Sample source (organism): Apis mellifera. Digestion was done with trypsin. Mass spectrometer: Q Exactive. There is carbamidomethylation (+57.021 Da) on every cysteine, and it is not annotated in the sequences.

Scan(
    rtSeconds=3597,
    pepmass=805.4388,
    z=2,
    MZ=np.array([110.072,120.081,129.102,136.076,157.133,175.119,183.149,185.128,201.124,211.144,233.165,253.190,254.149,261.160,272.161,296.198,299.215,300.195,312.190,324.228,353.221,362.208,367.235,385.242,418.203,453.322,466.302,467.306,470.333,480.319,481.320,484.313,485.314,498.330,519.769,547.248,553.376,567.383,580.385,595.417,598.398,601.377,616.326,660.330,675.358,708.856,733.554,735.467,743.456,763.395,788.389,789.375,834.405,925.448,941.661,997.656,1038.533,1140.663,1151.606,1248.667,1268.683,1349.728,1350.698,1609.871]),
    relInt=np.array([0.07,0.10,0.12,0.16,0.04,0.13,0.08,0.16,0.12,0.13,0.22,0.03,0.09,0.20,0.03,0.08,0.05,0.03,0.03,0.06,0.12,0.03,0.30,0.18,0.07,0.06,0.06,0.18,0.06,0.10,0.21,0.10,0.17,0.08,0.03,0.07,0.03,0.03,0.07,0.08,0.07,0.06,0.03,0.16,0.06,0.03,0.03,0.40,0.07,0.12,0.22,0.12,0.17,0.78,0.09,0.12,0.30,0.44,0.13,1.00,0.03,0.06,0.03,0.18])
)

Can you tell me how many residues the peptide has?
13 residues in total.

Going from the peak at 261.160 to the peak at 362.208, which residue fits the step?
They sit 101.048 apart, and that matches threonine (T) (residue mass 101.048).

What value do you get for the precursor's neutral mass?
1608.863 Da = 2 × (m/z − 1.00728).

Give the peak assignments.
110.072  H immonium
120.081  F immonium
175.119  y1
183.149  internal PL-CO
211.144  internal PL
233.165  a2
261.160  b2
312.190  internal TPL
324.228  internal PLL
362.208  b3
418.203  y3
519.769  y8²⁺
547.248  y4
616.326  y10-NH3²⁺
660.330  y5
675.358  y11²⁺
788.389  y6
925.448  y7
1038.533  y8
1151.606  y9
1248.667  y10
1349.728  y11
1609.871  parent

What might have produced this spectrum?
IFTPLLHQIENER 0.99

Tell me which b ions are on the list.
b2 and b3.

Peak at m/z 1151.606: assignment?
The peak at m/z 1151.606 is y9: the last 9 residues (LLHQIENER), charge 1+.

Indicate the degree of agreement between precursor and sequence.
Computed m/z 805.4385, giving +0.4 ppm error.

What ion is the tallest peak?
The ion y10 gives the peak at m/z 1248.667; it corresponds to the last 10 residues (PLLHQIENER), charge 1+.